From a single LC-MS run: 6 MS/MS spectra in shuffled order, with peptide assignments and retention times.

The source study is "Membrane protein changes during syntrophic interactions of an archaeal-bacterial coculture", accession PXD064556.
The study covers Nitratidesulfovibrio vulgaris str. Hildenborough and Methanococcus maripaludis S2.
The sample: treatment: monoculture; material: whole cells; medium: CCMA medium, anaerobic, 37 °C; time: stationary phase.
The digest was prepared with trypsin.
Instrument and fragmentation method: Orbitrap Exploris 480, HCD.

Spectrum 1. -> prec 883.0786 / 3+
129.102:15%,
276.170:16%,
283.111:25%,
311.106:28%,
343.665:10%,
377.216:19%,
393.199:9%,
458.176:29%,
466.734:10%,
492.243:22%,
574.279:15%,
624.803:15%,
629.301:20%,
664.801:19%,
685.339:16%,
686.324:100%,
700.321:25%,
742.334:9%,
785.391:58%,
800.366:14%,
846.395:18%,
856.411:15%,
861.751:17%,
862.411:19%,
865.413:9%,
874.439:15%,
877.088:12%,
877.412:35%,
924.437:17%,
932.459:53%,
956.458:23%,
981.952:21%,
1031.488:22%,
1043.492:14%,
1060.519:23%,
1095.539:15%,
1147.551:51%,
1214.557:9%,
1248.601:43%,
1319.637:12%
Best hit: M(ox)YFKVDGVSGNNATSQFVGHDTTR, 0.99
Annotation: y2 (276.170) | y3 (377.216) | y4 (492.243) | y5 (629.301) | y6 (686.324) | y6^2+ (343.665) | y7 (785.391) | y7^2+ (393.199) | y8 (932.459) | y8^2+ (466.734) | y9 (1060.519) | y10 (1147.551) | y10^2+ (574.279) | y11 (1248.601) | y11^2+ (624.803) | y12 (1319.637) | y16^2+ (846.395) | y18^2+ (924.437) | y19^2+ (981.952) | y20^2+ (1031.488) | y21^2+ (1095.539) | b2 (311.106) | b3 (458.176) | b5 (685.339) | b6 (800.366) | b8 (956.458) | b9 (1043.492) | b11 (1214.557) | b12^2+ (664.801) | b13^2+ (700.321) | b14-NH3^2+ (742.334) | a2 (283.111) | precursor-CH4SO^3+ (861.751) | precursor-NH3^3+ (877.412)
Recorded at 23.6 min

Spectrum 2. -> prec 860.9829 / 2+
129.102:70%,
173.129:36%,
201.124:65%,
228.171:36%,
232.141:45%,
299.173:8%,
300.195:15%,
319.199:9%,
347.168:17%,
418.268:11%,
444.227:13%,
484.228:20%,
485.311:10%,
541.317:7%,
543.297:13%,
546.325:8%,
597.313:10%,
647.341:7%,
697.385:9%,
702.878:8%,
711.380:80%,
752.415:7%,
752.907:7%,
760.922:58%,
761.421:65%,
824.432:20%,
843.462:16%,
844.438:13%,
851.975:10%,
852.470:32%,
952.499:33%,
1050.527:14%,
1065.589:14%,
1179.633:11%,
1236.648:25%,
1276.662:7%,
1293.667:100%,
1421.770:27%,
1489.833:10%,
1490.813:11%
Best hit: TVVKGGNIQLNLHDGR, 0.99
Annotation: y2 (232.141) | y3 (347.168) | y4 (484.228) | y5 (597.313) | y7 (824.432) | y8 (952.499) | y9 (1065.589) | y10 (1179.633) | y11 (1236.648) | y12 (1293.667) | y12^2+ (647.341) | y13 (1421.770) | y13^2+ (711.380) | y14^2+ (760.922) | b2 (201.124) | b3 (300.195) | b5 (485.311) | b14 (1489.833) | y12-NH3 (1276.662) | y13-NH3^2+ (702.878) | y14-NH3^2+ (752.415) | a2 (173.129) | precursor-H2O^2+ (851.975) | precursor-NH3^2+ (852.470) | internal VK (228.171) | y14^2+ isotope (761.421)
Recorded at 17.6 min

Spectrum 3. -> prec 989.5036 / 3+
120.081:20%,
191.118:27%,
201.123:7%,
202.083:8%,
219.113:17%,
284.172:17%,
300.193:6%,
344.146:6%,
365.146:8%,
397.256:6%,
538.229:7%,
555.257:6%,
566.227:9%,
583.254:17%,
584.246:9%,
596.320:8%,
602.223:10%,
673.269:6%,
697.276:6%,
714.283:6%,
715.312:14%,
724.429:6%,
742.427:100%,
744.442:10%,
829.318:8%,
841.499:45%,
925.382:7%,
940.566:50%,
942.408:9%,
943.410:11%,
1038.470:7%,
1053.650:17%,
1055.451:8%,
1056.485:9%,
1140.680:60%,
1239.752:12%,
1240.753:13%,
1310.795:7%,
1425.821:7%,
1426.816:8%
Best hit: AFSNYMDLLEEDLDAVSIVVPTFLHK, 0.99
Annotation: y2 (284.172) | y3 (397.256) | y6 (742.427) | y7 (841.499) | y8 (940.566) | y9 (1053.650) | y10 (1140.680) | y11 (1239.752) | y12 (1310.795) | y13 (1425.821) | b2 (219.113) | b5 (583.254) | b7 (829.318) | b8 (942.408) | b5-NH3 (566.227) | b6-NH3 (697.276) | b8-NH3 (925.382) | b9-NH3 (1038.470) | a2 (191.118) | a5 (555.257) | internal SI (201.123) | internal SN (202.083) | internal VSI (300.193) | internal DLD (344.146) | internal SNY (365.146) | internal PTFLH (596.320) | immonium F (120.081) | y11 isotope (1240.753) | y13 isotope (1426.816)
Recorded at 56.5 min

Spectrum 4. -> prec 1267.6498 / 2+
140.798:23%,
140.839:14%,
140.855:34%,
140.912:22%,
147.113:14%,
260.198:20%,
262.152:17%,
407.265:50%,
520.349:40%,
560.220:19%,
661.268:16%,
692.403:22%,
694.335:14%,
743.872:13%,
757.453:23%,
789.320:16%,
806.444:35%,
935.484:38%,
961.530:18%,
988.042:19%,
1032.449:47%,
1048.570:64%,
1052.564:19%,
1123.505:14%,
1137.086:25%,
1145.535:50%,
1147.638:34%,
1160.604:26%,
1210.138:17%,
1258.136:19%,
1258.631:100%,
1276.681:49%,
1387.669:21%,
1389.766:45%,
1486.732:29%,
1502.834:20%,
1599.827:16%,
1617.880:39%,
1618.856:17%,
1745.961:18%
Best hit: DVSEETQKDIIEVLENGDIFLK, 0.99
Annotation: y1 (147.113) | y2 (260.198) | y3 (407.265) | y4 (520.349) | y6 (692.403) | y7 (806.444) | y8 (935.484) | y9 (1048.570) | y10 (1147.638) | y11 (1276.681) | y12 (1389.766) | y14 (1617.880) | y15 (1745.961) | y17^2+ (988.042) | y18^2+ (1052.564) | y20^2+ (1160.604) | y21^2+ (1210.138) | b5 (560.220) | b6 (661.268) | b7 (789.320) | b9 (1032.449) | b10 (1145.535) | b11 (1258.631) | b12 (1387.669) | b12^2+ (694.335) | b13 (1486.732) | b13^2+ (743.872) | b14 (1599.827)
Recorded at 53.5 min

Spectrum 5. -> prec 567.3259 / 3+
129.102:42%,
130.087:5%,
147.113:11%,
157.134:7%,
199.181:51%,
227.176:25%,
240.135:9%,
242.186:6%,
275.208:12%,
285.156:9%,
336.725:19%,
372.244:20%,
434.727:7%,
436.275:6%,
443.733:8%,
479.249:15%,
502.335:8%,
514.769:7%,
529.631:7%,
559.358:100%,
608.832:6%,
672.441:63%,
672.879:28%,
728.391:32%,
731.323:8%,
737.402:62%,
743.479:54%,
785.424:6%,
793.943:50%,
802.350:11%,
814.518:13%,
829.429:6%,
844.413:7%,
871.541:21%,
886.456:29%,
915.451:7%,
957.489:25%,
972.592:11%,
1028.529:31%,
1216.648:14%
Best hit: ILEKDETGAALGNLKK, 0.99
Annotation: y1 (147.113) | y2 (275.208) | y4 (502.335) | y5 (559.358) | y6 (672.441) | y6^2+ (336.725) | y7 (743.479) | y7^2+ (372.244) | y8 (814.518) | y9 (871.541) | y9^2+ (436.275) | y10 (972.592) | y12 (1216.648) | y12^2+ (608.832) | y13^2+ (672.879) | y14^2+ (737.402) | y15^2+ (793.943) | y15^3+ (529.631) | b2 (227.176) | b6 (728.391) | b7 (829.429) | b8 (886.456) | b8^2+ (443.733) | b9 (957.489) | b9^2+ (479.249) | b10 (1028.529) | b10^2+ (514.769) | y1-H2O (129.102) | y1-NH3 (130.087) | y15-NH3^2+ (785.424) | b8-H2O^2+ (434.727) | a2 (199.181) | internal LK (242.186) | internal LGN (285.156)
Recorded at 16.5 min

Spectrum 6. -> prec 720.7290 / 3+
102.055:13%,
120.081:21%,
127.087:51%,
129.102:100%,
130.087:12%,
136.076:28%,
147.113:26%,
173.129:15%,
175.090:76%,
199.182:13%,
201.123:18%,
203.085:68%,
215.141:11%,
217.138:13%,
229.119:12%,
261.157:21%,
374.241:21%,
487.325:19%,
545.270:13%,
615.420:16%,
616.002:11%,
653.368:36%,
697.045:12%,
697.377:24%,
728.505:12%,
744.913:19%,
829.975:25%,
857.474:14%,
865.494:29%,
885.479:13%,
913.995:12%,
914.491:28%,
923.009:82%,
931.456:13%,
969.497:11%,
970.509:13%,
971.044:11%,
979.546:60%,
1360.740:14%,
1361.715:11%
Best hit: AMIDAGLKSTEEDALKILNK, 0.99
Annotation: y1 (147.113) | y2 (261.157) | y3 (374.241) | y4 (487.325) | y5 (615.420) | y6 (728.505) | y12 (1360.740) | y13^2+ (744.913) | y15^2+ (829.975) | y16^2+ (865.494) | y17^2+ (923.009) | y18^2+ (979.546) | y18^3+ (653.368) | y19^3+ (697.045) | b2 (203.085) | y1-H2O (129.102) | y1-NH3 (130.087) | y17-H2O^2+ (913.995) | y17-NH3^2+ (914.491) | b10-H2O (970.509) | a2 (175.090) | internal ID-CO (201.123) | internal ID (229.119) | immonium E (102.055) | y19^3+ isotope (697.377)
Recorded at 36.5 min